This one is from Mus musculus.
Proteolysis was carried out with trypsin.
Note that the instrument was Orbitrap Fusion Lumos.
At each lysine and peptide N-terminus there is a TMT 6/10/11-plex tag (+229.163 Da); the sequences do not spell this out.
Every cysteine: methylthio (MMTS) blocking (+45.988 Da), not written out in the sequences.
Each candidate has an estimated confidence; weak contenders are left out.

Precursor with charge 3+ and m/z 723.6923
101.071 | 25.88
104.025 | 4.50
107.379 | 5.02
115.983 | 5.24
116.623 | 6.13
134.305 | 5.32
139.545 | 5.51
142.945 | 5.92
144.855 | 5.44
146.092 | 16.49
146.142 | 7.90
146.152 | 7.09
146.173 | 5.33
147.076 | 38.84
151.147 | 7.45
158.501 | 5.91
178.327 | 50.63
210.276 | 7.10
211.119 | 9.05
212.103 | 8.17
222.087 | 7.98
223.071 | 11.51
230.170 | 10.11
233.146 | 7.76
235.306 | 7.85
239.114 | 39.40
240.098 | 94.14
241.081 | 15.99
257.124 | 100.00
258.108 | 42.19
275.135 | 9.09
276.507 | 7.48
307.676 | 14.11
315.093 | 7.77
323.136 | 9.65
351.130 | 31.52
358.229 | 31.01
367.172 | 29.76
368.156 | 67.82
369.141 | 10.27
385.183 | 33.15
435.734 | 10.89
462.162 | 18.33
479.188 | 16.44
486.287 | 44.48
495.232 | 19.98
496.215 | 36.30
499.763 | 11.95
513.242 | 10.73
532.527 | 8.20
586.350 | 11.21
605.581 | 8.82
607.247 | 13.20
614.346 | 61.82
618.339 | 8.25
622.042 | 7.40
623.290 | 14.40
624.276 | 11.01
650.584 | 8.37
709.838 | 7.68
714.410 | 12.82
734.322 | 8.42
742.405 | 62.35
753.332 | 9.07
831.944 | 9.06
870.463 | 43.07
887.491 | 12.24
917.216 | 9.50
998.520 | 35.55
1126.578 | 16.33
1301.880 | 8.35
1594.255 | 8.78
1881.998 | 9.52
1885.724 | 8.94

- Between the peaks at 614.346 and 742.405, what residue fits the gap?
  It works out to 128.059, which fits glutamine (Q) (residue mass 128.059).

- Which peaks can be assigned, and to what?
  {"y1 +Q": 147.076, "y2 +Q": 275.135, "b1 +Q": 358.229, "b2 +Q": 486.287, "b3 +Q": 614.346, "b4 +Q": 742.405, "b5 +Q": 870.463, "b6 +Q": 998.520, "b7 +Q": 1126.578, "y2-18": 257.124, "y2-17": 258.108, "y3-18": 385.183, "y4-18": 513.242, "a3": 586.350, "a4": 714.410, "imm. Q": 101.071, "tag ion": 230.170}

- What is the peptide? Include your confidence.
  QQQQQQQQQQQQQQQ
Conf.: 0.99
Alternative assignments: none found